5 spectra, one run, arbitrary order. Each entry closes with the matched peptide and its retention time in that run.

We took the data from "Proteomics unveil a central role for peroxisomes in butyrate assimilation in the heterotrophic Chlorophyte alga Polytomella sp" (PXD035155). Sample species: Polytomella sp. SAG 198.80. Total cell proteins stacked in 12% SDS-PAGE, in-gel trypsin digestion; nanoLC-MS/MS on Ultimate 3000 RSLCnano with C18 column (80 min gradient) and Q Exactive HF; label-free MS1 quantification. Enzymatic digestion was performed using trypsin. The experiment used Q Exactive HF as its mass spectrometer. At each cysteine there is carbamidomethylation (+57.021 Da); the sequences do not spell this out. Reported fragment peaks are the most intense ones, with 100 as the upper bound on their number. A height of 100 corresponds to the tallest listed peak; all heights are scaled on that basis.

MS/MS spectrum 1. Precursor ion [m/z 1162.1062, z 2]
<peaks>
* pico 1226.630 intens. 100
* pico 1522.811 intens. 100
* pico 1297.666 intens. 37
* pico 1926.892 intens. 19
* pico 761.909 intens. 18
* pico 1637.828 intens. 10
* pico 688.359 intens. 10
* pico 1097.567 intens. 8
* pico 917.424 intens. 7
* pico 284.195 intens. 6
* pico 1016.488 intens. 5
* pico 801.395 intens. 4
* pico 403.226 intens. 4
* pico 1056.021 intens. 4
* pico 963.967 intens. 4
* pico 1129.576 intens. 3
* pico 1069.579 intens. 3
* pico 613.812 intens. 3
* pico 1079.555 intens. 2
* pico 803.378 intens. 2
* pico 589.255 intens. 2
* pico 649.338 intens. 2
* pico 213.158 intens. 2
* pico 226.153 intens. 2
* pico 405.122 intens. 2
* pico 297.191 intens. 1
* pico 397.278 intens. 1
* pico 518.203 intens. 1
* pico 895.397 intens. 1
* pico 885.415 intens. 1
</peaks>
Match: VIAISSDDPKAPLVNDVADVER (confidence 0.99)
Peak annotations:
* 213.16 = b2
* 226.15 = internal PK
* 284.20 = b3
* 297.19 = internal PKA
* 397.28 = b4
* 403.23 = y3
* 405.12 = internal SSDD
* 613.81 = y11(2+)
* 649.34 = y12(2+)
* 688.36 = y6
* 761.91 = y14(2+)
* 801.40 = b8
* 803.38 = y7
* 917.42 = y8
* 963.97 = y18(2+)
* 1016.49 = y9
* 1056.02 = y20(2+)
* 1069.58 = a11
* 1079.56 = b11-H2O
* 1097.57 = b11
* 1129.58 = y10
* 1226.63 = y11
* 1297.67 = y12
* 1522.81 = y14
* 1637.83 = y15
Retention time: 32.8 min

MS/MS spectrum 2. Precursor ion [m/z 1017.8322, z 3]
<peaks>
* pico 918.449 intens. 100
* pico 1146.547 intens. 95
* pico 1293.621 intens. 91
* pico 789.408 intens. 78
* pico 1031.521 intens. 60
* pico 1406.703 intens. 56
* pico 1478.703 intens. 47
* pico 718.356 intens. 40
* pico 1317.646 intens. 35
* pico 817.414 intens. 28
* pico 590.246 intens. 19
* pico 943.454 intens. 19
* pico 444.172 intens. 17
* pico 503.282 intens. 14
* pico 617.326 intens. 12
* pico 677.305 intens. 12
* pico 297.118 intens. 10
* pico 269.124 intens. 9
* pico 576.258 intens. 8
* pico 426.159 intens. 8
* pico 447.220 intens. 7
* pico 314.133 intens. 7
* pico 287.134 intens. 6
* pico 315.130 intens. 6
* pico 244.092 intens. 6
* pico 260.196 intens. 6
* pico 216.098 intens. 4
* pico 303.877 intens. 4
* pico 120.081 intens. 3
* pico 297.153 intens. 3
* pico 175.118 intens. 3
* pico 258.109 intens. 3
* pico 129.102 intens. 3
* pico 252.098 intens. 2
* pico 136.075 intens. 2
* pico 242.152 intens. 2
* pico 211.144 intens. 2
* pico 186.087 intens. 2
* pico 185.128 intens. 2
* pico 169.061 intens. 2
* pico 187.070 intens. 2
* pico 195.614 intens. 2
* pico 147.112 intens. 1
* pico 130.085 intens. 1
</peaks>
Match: EGGAEPTDFEKVVSQALFDLEATNNELK (confidence 0.99)
Peak annotations:
* 120.08 = imm. F
* 129.10 = y1-H2O
* 130.09 = y1-NH3
* 147.11 = y1
* 169.06 = b2-H2O
* 185.13 = internal AL
* 186.09 = internal GGA
* 187.07 = b2
* 216.10 = a3
* 244.09 = b3
* 258.11 = internal GAE
* 260.20 = y2
* 287.13 = a4
* 297.12 = b4-H2O
* 314.13 = internal PTD
* 315.13 = b4
* 426.16 = b5-H2O
* 444.17 = b5
* 447.22 = internal ALFD
* 503.28 = y4
* 590.25 = internal PTDFE
* 617.33 = y5
* 789.41 = y7
* 918.45 = y8
* 1031.52 = y9
* 1146.55 = y10
* 1293.62 = y11
* 1406.70 = y12
Retention time: 65.8 min

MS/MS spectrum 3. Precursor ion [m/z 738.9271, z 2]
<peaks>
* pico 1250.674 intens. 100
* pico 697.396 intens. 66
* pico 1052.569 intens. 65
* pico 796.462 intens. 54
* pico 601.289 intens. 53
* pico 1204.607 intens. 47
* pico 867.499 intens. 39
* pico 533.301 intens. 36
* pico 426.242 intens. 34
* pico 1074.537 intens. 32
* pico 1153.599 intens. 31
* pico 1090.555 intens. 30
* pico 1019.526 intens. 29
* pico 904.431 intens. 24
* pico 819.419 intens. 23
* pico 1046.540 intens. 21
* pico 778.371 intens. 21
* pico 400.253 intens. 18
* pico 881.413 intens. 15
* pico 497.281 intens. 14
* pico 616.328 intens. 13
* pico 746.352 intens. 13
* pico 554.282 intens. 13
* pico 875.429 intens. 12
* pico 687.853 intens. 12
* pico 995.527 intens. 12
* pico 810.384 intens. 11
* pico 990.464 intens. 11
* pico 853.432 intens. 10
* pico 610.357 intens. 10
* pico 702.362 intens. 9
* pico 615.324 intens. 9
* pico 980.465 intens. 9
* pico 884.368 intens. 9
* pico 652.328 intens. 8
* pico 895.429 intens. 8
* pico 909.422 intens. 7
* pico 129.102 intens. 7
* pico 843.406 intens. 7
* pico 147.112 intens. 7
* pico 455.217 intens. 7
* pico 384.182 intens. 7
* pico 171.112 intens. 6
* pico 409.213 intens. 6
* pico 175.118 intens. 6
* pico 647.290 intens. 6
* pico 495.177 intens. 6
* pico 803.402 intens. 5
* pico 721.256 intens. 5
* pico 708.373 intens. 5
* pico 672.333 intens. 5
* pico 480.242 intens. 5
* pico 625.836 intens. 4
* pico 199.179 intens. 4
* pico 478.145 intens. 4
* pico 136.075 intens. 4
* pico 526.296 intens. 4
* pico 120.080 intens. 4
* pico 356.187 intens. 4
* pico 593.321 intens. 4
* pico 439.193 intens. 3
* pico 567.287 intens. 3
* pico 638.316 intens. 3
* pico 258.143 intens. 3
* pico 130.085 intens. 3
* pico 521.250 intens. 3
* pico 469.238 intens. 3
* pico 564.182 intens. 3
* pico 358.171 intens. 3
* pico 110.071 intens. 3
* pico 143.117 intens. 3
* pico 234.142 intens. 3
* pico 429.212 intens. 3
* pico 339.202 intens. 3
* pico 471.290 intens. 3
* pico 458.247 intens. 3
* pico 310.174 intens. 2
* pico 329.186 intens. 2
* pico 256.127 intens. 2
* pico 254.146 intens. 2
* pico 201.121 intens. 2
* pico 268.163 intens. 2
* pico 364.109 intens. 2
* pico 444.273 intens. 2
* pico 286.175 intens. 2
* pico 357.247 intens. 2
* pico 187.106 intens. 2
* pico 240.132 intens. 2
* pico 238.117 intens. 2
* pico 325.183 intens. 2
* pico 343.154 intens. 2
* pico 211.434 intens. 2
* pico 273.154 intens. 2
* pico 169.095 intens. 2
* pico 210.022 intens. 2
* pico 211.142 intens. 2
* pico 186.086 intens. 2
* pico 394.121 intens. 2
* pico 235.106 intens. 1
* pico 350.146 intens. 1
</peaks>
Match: ILPTGQAVSLAPPGR (confidence 0.99)
Peak annotations:
* 175.12 = y1
* 199.18 = a2
* 238.12 = internal PTG-H2O
* 240.13 = internal AVS-H2O
* 256.13 = internal PTG
* 258.14 = internal AVS
* 329.19 = y3
* 356.19 = internal GQAV
* 358.17 = internal TGQA
* 384.18 = internal PTGQ
* 409.21 = y4-NH3
* 426.24 = y4
* 497.28 = y5
* 593.32 = b6-NH3
* 610.36 = b6
* 625.84 = y13(2+)
* 697.40 = y7
* 796.46 = y8
* 867.50 = b9
* 1052.57 = y11
* 1250.67 = y13
Retention time: 26.9 min

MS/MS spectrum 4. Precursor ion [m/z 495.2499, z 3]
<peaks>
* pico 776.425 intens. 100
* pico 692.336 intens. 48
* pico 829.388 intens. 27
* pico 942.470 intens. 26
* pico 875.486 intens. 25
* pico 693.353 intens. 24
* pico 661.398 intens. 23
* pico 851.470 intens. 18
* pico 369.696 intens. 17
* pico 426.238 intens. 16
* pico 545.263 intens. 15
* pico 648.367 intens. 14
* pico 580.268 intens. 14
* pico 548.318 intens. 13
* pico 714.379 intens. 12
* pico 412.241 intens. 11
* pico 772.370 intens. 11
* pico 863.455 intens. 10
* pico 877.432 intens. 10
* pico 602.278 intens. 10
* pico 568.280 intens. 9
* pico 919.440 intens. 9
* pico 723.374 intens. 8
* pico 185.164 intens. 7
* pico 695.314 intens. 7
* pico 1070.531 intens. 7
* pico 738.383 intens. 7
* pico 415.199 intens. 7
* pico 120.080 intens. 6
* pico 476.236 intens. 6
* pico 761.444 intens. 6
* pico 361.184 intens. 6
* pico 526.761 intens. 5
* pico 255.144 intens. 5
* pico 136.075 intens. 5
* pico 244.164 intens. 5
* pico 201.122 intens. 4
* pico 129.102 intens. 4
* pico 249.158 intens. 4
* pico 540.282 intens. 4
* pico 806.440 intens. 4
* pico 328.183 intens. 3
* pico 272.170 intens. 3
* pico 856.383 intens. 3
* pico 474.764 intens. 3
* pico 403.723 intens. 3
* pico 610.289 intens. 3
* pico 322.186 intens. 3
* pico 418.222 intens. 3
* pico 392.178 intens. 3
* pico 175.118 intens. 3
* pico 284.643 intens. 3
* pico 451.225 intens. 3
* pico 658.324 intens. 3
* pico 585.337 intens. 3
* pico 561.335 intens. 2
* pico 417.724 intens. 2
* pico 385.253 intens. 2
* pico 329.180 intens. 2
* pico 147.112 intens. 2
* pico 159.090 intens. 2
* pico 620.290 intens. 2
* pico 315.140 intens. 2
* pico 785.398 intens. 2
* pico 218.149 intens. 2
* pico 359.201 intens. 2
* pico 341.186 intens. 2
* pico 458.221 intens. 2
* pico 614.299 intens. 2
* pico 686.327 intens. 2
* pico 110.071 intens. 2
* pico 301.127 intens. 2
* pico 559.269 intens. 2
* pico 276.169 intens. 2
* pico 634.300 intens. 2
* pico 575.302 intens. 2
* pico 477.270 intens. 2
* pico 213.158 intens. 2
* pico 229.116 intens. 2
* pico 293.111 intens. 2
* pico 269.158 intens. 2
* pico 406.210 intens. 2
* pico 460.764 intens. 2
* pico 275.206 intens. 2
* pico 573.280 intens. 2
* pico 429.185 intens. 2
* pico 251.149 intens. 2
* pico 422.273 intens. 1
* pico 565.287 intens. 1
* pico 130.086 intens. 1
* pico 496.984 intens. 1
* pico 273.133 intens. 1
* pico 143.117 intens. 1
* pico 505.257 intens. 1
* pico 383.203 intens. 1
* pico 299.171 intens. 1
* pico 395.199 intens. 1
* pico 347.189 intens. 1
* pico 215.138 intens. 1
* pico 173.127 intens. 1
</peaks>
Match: LNWQLHFGESPR (confidence 0.99)
Peak annotations:
* 110.07 = imm. H
* 120.08 = imm. F
* 159.09 = imm. W
* 175.12 = y1
* 255.14 = y2-NH3
* 272.17 = y2
* 273.13 = y5(2+)
* 359.20 = y3
* 415.20 = y7(2+)
* 429.19 = internal NWQ
* 526.76 = y9-H2O(2+)
* 545.26 = y5
* 565.29 = internal WQLH
* 620.29 = y10-NH3(2+)
* 692.34 = y6
* 829.39 = y7
* 942.47 = y8
* 1070.53 = y9
Retention time: 32.8 min

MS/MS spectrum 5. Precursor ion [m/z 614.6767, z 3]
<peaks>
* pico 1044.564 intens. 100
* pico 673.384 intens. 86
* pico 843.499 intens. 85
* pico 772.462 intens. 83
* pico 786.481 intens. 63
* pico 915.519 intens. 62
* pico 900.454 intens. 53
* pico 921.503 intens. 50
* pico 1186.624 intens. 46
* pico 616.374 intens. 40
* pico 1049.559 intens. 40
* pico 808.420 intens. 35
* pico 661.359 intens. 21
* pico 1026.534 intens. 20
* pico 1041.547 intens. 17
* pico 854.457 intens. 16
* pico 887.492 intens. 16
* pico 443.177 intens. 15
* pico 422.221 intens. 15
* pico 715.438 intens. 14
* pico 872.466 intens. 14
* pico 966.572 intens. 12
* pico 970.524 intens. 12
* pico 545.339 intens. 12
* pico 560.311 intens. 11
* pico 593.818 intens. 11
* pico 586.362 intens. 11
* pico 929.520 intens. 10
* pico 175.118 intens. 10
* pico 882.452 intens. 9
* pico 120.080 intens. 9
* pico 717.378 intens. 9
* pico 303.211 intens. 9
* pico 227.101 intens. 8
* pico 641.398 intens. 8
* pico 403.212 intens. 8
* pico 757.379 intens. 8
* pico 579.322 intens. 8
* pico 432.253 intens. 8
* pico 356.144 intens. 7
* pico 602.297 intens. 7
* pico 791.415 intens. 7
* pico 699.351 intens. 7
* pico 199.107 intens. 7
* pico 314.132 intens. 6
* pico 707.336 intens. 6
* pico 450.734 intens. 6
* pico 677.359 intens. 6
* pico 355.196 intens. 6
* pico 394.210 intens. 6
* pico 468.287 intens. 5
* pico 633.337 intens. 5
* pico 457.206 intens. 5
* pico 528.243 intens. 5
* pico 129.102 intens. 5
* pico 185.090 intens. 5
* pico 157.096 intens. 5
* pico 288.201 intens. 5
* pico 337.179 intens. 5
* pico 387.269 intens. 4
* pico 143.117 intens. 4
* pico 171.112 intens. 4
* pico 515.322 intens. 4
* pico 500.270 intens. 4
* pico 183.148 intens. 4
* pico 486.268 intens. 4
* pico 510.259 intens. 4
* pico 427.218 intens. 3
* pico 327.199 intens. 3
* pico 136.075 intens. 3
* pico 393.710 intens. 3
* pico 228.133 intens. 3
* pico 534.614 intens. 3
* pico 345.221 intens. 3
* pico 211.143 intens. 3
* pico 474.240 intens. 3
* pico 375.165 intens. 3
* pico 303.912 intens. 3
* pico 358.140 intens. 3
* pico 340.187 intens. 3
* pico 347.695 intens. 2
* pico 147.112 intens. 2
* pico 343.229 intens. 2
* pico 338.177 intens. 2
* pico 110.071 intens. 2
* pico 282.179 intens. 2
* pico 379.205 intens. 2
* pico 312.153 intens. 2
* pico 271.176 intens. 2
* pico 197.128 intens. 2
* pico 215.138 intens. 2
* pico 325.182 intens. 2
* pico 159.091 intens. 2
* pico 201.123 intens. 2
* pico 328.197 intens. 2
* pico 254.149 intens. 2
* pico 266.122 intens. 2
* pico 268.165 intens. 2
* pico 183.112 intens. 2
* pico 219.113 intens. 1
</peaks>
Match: QM[+15.9949]VVAGALGGVAGVAISGLR (confidence 0.98)
Peak annotations:
* 175.12 = y1
* 228.13 = internal VAG
* 271.18 = y2-NH3
* 288.20 = y2
* 327.20 = internal VVAG
* 328.20 = y3-NH3
* 345.22 = y3
* 358.14 = b3-NH3
* 375.17 = b3
* 432.25 = y4
* 457.21 = b4-NH3
* 474.24 = b4
* 528.24 = b5-NH3
* 545.34 = y5
* 602.30 = b6
* 616.37 = y6
* 715.44 = y7
* 772.46 = y8
* 843.50 = y9
* 872.47 = a10
* 882.45 = b10-H2O
* 900.45 = b10
Retention time: 46.5 min